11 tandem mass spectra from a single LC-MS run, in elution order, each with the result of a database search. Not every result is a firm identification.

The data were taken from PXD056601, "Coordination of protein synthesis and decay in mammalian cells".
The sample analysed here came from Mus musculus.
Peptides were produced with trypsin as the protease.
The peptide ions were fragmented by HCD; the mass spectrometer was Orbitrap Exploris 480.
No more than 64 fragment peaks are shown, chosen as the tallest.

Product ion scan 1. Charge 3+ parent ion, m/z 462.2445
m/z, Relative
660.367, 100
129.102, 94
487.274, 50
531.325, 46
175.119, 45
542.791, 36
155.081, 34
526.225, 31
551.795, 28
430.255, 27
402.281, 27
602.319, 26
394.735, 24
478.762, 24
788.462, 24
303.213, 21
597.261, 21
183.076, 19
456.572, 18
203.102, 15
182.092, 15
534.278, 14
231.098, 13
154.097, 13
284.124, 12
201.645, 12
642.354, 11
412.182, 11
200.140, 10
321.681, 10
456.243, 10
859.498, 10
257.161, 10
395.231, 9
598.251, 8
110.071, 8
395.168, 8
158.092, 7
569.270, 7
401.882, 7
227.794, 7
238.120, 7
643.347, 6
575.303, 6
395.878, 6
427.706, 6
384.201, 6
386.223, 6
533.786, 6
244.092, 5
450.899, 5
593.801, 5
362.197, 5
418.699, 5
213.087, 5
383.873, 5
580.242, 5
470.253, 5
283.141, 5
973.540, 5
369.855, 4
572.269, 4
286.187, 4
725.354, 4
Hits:
1) QATE(-h2o)NAKEEVKR, medium
2) QAT(-h2o)ENAKEEVKR, very low
Positional isomers that this scan does not fully resolve.
Protein's organism: Mus musculus
Interpreted peaks under the best match:
y(1) +R: 175.119
y(2) +K: 303.213
y(3) +V: 402.281
y(3)(2+): 201.645
y(4) +E: 531.325
y(5) +E: 660.367
y(6) +K: 788.462
y(6)(2+): 394.735
y(7) +A: 859.498
y(7)(2+): 430.255
y(8) +N: 973.540
y(8)(2+): 487.274
y(9)(2+) +E(-h2o): 542.791
y(9)(3+): 362.197
y(10)(3+) +T: 395.878
b(4): 412.182
b(5) +N: 526.225
b(6) +A: 597.261
b(7) +K: 725.354
b(8)(2+) +E: 427.706
y(1)-17: 158.092
y(2)-17: 286.187
y(4)-18(2+): 257.161
y(5)-18: 642.354
y(5)-18(2+): 321.681
y(6)-17(2+): 386.223
y(8)-17(2+): 478.762
y(9)-18(2+): 533.786
y(9)-17(2+): 534.278
b(2)-18: 182.092
b(2)-17: 183.076
b(3)-18: 283.141
b(3)-17: 284.124
b(6)-17: 580.242
b(8)-18(2+): 418.699
a(6): 569.270
precursor-18(3+): 456.243
precursor-17(3+): 456.572
int. AK: 200.140
int. TE(-h2o): 213.087

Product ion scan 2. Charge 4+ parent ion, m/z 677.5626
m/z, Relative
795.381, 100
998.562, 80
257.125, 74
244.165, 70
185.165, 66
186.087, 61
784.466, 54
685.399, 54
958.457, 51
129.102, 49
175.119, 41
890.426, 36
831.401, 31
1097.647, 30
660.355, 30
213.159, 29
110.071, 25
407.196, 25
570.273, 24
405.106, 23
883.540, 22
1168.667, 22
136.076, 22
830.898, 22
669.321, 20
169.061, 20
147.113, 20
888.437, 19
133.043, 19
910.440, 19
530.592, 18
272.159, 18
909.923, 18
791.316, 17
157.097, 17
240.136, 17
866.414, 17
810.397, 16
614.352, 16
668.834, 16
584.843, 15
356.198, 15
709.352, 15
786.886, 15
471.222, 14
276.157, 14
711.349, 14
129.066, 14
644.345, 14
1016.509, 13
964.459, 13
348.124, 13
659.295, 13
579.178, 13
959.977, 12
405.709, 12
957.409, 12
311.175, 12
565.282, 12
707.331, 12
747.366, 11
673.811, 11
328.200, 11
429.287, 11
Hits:
1) IVSSC(cam)EDPSAAPANEYKQDRDEPK picked at isotope +1, fairly high
Mods: carbamidomethylation on C5
Theoretical neutral mass: 2705.2239 Da
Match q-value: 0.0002
Protein's organism: Mus musculus
Interpreted peaks:
y(1) +K: 147.113
y(2) +P: 244.165
y(5) +RDE: 644.345
y(13)(2+): 795.381
y(13)(3+): 530.592
y(14)(2+) +A: 830.898
y(15)(2+) +A: 866.414
y(16)(2+) +S: 909.923
y(17)(2+) +P: 958.457
b(2) +IV: 213.159
b(7): 791.316
y(1)-18: 129.102
b(9)-18: 957.409
a(2): 185.165
int. AAP: 240.136
int. C(cam)ED: 405.106
Imm-C(cam): 133.043
Imm-Y: 136.076
y(14)(2+) isotope: 831.401

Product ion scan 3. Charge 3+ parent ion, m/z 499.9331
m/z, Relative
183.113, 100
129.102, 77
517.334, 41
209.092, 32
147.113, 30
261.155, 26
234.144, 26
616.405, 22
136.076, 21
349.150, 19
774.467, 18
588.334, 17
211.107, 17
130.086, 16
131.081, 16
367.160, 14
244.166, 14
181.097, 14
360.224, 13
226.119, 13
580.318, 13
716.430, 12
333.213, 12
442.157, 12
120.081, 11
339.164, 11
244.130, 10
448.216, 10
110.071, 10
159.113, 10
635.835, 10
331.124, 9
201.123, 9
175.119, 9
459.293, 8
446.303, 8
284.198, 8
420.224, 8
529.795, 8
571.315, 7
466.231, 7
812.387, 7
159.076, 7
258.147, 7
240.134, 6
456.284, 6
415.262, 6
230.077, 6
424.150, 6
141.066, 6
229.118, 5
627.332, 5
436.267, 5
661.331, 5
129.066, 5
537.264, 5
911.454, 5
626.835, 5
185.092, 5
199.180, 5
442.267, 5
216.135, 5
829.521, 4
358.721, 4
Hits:
1) EVQT(-h2o)NDLKEVVNK, medium
2) EVQTND(-h2o)LKEVVNK, very low
Positional isomers that this scan does not fully resolve.
Interpreted peaks under the best match:
y(1) +K: 147.113
y(2) +N: 261.155
y(2)(2+): 131.081
y(3) +V: 360.224
y(4) +V: 459.293
y(5) +E: 588.334
y(6) +K: 716.430
y(6)(2+): 358.721
y(7) +L: 829.521
y(7)(2+): 415.262
y(9)(2+) +ND: 529.795
y(10)(2+) +T(-h2o): 571.315
b(2) +EV: 229.118
y(1)-18: 129.102
y(1)-17: 130.086
y(2)-17: 244.130
y(4)-17: 442.267
y(11)-17(2+): 626.835
b(2)-18: 211.107
b(3)-18: 339.164
a(2): 201.123
int. KEVV: 456.284
y(11)-17(2+) isotope: 627.332

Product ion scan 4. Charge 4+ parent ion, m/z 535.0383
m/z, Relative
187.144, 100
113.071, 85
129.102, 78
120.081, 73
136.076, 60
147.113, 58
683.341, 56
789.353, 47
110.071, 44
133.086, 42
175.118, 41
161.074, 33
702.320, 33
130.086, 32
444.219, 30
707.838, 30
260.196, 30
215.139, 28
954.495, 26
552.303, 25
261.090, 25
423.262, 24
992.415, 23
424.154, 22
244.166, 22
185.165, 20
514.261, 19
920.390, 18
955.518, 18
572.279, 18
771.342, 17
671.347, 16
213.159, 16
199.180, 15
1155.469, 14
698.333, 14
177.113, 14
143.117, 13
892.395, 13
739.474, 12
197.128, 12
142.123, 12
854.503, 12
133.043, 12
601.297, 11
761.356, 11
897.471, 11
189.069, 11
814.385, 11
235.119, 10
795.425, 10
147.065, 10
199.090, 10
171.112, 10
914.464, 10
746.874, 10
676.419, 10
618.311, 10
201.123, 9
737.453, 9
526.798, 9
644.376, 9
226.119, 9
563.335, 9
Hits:
1) TIVLFAHNDLVDKVQPGDR, fairly high
Mods: none
Theoretical neutral mass: 2136.1328 Da
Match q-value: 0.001
Protein's organism: Mus musculus
Peptide ends: one end was not made by the enzyme
Interpreted peaks:
y(1) +R: 175.118
y(4) +PGD: 444.219
y(5) +Q: 572.279
y(6) +V: 671.347
y(8) +DK: 914.464
y(13)(2+): 746.874
b(2) +TI: 215.139
b(2)-18: 197.128
a(2): 187.144
Imm-H: 110.071
Imm-F: 120.081

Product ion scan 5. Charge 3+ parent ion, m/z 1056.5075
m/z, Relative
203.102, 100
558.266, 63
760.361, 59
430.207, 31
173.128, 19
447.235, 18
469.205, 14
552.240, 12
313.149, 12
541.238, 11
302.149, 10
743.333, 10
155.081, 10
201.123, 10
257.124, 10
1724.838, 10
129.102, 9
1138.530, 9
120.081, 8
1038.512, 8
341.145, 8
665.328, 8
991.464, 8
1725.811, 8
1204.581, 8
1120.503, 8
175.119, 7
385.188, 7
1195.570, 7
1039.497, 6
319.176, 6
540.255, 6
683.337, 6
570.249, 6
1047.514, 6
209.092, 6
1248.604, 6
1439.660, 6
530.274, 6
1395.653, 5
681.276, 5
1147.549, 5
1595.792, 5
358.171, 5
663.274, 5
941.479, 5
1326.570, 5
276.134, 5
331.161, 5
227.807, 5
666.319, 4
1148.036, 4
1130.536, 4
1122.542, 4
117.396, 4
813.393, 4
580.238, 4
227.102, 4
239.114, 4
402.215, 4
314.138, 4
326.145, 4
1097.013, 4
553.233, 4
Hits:
1) SLSSEETKEEKFTVEPENQTIPGFQQPS picked at isotope +1, fairly high
Mods: none
Theoretical neutral mass: 3165.4990 Da
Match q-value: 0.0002
Protein's organism: Mus musculus
Interpreted peaks:
y(2) +PS: 203.102
y(3) +Q: 331.161
y(7): 760.361
b(2) +SL: 201.123
b(9): 991.464
b(10) +E: 1120.503
b(11) +K: 1248.604
b(12) +F: 1395.653
b(14) +TV: 1595.792
b(15) +E: 1724.838
b(19)(2+): 1097.013
b(20)(2+) +T: 1147.549
y(3)-18: 313.149
y(3)-17: 314.138
y(7)-17: 743.333
b(10)-17(2+): 552.240
b(20)-18(2+): 1138.530
b(21)-17(2+): 1195.570
a(2): 173.128
int. PG: 155.081
int. EP-18: 209.092
int. EP: 227.102
int. QQ: 257.124
int. FQ: 276.134
int. PGF: 302.149
int. PEN: 341.145
int. PGFQ: 430.207
int. PENQ: 469.205
int. PGFQQ: 558.266
int. PENQT: 570.249
int. PENQTI: 683.337
Imm-F: 120.081

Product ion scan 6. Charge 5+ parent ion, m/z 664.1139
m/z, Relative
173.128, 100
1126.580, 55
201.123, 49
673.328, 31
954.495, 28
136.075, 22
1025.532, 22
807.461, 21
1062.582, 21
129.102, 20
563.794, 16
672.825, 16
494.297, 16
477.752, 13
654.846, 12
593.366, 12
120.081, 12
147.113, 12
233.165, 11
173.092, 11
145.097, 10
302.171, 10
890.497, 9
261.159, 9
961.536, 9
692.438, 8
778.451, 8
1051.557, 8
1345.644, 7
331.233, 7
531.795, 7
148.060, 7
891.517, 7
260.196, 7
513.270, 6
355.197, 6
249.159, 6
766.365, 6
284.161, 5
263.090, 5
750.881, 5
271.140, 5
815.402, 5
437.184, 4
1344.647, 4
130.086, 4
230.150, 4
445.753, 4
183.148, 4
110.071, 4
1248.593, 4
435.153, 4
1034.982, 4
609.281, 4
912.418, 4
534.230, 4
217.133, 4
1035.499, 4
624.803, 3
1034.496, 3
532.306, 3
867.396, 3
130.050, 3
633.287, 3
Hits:
1) KNALQDHFATFLNEQC(cam)KN(deam)FNDWFSNVK, very low
2) KNALQDHFATFLNEQC(cam)KNFN(deam)DWFSNVK, very low
3) KNALQDHFATFLNEQC(cam)KNFNDWFSN(deam)VK, very low
Interpreted peaks under the best match:
y(1) +K: 147.113
b(8): 954.495
b(8)(2+): 477.752
b(9) +A: 1025.532
b(9)(2+): 513.270
b(10) +T: 1126.580
b(10)(2+): 563.794
y(1)-17: 130.086
Imm-H: 110.071
Imm-F: 120.081

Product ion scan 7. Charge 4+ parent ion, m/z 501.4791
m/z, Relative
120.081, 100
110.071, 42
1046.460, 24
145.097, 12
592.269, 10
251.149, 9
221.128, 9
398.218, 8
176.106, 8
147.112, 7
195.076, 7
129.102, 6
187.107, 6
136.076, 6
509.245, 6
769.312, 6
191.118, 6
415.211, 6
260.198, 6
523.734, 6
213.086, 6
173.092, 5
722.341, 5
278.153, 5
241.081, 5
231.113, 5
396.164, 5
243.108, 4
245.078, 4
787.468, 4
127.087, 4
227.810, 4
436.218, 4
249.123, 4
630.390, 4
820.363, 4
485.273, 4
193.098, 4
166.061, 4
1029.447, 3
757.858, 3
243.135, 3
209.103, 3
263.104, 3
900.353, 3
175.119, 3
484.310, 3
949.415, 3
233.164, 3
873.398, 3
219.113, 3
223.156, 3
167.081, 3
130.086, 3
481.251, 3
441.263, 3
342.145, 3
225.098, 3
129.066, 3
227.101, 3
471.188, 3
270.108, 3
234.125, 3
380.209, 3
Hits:
1) EEFT(-h2o)AFLHPEEFEHMK, low
2) EE(-h2o)FTAFLHPEEFEHMK, very low
3) E(-h2o)EFTAFLHPEEFEHMK, very low
Positional isomers that this scan does not fully resolve.
Protein's organism: Mus musculus
Interpreted peaks under the best match:
y(1) +K: 147.112
y(2) +M: 278.153
y(3) +H: 415.211
y(5)(3+) +FE: 231.113
y(6) +E: 820.363
y(7) +E: 949.415
y(8) +P: 1046.460
y(8)(2+): 523.734
y(11)(2+) +FLH: 722.341
y(12)(2+) +A: 757.858
b(10)(2+): 592.269
y(1)-18: 129.102
y(1)-17: 130.086
y(8)-17: 1029.447
b(2)-18: 241.081
b(4)-18: 471.188
int. AF-28: 191.118
int. AF: 219.113
int. LH-28: 223.156
int. PE: 227.101
int. LH: 251.149
int. FLH: 398.218
int. PEEFEH: 769.312
Imm-H: 110.071
Imm-F: 120.081

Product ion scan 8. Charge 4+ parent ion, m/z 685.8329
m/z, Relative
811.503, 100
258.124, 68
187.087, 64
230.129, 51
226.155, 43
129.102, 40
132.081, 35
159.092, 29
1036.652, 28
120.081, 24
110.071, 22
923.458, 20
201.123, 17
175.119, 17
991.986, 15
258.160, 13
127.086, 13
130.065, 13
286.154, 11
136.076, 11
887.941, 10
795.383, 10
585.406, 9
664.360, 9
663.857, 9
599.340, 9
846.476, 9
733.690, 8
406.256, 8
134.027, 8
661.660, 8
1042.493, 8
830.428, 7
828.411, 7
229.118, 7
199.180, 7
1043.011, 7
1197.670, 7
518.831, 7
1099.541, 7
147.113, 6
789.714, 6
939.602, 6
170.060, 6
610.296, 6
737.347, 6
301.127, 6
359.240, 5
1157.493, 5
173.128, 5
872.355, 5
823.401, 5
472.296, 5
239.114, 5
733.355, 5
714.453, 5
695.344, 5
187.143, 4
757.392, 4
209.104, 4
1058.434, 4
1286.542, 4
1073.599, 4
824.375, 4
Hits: unassigned

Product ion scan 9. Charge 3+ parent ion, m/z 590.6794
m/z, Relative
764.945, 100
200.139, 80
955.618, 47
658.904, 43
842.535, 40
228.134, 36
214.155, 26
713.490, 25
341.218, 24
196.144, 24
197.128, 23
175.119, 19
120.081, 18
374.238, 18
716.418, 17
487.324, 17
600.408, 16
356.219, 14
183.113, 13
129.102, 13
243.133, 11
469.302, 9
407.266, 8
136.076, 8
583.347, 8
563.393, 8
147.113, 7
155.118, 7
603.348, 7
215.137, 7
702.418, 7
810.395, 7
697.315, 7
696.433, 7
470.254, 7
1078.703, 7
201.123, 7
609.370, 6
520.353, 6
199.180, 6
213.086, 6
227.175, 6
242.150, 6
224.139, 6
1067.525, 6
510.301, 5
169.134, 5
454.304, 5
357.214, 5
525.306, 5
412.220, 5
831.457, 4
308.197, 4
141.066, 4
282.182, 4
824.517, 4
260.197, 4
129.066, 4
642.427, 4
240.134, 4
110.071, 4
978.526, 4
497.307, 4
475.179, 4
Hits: unknown

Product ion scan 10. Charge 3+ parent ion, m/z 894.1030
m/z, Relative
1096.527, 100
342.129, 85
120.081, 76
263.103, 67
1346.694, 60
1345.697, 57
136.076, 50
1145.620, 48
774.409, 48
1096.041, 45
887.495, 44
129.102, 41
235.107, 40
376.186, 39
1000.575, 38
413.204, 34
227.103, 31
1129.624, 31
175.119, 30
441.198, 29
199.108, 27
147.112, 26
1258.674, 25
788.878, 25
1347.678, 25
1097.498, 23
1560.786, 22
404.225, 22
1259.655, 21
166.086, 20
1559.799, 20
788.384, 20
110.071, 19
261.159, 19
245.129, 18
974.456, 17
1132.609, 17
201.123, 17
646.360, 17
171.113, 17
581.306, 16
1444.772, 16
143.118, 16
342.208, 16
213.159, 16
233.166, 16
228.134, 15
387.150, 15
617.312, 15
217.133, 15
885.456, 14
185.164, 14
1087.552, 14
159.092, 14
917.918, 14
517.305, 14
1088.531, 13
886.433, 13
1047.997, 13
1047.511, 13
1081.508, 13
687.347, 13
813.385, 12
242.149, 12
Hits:
1) DFLLPFLEEPMDTEADLQ(deam)FRPR, medium
Interpreted peaks:
y(1) +R: 175.119
y(10)(2+): 617.312
y(13)(2+) +PMD: 788.878
y(15)(2+) +EE: 917.918
y(16)(2+) +L: 974.456
y(17)(2+) +F: 1047.997
y(18)(2+) +P: 1096.527
b(2) +DF: 263.103
b(3) +L: 376.186
y(5)-17: 687.347
a(2): 235.107
Imm-F: 120.081

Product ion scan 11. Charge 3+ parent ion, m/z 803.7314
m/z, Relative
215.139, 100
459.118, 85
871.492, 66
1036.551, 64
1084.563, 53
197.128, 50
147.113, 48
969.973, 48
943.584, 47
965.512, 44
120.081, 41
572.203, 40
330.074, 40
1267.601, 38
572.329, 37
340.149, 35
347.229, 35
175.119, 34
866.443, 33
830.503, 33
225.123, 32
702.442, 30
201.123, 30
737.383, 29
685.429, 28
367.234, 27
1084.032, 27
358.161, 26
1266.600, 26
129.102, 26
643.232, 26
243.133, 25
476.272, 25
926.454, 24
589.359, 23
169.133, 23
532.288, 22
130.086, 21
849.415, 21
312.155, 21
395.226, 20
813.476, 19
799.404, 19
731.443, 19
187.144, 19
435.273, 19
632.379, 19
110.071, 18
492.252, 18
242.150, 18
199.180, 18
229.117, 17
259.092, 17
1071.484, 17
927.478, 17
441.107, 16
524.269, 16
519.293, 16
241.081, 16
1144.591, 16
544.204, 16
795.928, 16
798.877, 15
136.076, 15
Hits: no reliable match